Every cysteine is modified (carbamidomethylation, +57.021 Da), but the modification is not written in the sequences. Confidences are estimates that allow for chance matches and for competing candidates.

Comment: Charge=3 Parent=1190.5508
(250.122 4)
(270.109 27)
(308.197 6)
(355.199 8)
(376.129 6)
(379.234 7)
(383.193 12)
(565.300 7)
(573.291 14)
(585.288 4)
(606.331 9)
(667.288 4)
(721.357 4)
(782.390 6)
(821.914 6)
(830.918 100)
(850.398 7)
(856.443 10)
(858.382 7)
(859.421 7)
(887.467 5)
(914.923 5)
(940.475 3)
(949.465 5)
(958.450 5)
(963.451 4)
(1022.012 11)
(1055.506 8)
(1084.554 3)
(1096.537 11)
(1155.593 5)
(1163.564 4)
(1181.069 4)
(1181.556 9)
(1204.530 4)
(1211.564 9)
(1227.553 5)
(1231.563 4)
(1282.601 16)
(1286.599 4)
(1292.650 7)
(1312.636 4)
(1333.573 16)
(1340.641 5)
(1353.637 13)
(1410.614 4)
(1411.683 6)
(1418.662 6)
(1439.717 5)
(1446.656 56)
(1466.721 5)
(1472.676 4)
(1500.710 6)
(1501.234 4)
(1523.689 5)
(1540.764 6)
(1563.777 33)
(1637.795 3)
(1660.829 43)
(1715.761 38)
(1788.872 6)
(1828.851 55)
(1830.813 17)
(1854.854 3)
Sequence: SQCLSEVERDELPGDLPPLAADFVEDKEVCK + an aluminium ion in place of three protons (+23.958 Da) (site open) - low, 40% or something else - low, 60%
Observed mass: 3568.631 Da
Peaks accounted for:
internal-PGD 270.109
internal-LPP 308.197
b3 376.129
internal-PPLA 379.234
internal-LPGD 383.193
b11++ 667.288
b15++ 858.382
b16++ 914.923
b17++ 963.451
b10 1204.530
b11 1333.573
a12 1418.662
b12 1446.656
b15 1715.761
b16 1828.851

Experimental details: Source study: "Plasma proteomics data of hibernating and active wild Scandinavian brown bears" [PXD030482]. The biological material was derived from Ursus arctos arctos. Conditions of this sample: material: blood plasma (EDTA); extract: 50K MWCO filter permeate. Peptides were produced with trypsin as the protease. MS instrument: Q Exactive HF | fragmentation: HCD.